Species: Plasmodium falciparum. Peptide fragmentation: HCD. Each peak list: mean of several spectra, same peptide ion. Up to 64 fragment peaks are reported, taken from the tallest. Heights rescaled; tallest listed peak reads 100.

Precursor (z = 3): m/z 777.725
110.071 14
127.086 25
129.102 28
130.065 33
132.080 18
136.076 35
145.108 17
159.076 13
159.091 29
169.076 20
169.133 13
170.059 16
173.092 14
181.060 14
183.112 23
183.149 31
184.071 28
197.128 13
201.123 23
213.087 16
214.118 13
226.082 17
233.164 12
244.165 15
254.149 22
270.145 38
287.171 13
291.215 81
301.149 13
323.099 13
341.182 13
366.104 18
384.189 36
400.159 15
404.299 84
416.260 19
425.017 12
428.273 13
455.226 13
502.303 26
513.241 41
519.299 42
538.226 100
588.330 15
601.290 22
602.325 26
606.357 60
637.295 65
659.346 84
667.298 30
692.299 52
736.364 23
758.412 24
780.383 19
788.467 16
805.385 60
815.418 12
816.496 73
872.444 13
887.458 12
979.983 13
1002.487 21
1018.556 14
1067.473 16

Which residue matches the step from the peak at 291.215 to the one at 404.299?
The gap amounts to 113.084; the matching residue is leucine or isoleucine (L/I) at residue mass 113.084.

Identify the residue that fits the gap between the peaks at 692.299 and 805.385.
That is a gap of 113.086, so it matches leucine or isoleucine (L/I) (residue mass 113.084).

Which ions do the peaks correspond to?
- y1 +K[+144.1021], 291.215
- y2 +L, 404.299
- y4 +SD, 606.357
- y6 +PL, 816.496
- y8 +SD, 1018.556
- b4, 692.299
- b5 +L, 805.385
- b7 +FD, 1067.473
- y3-17, 502.303
- intact tag, 145.108

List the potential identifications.
[+144.1021]-QC[+57.0215]C[+57.0215]VLFDFVSDPLSDLK[+144.1021] (prob. 99%)

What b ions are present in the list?
b4, b5 and b7.

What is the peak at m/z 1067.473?
The identity of the m/z 1067.473 peak is b7: the first 7 residues (QCCVLFD), charge 1+.